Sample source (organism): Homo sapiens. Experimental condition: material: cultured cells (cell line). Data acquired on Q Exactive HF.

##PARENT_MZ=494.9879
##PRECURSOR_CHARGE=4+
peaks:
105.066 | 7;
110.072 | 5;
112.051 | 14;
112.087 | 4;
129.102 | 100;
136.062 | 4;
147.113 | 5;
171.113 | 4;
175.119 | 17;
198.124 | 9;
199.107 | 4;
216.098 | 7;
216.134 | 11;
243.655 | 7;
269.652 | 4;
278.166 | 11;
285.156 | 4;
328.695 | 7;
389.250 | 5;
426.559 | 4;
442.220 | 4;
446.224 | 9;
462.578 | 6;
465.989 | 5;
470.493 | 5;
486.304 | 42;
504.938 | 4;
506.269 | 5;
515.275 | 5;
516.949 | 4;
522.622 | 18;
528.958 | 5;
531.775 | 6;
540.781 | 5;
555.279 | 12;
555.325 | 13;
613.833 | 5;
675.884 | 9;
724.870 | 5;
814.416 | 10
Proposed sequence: unknown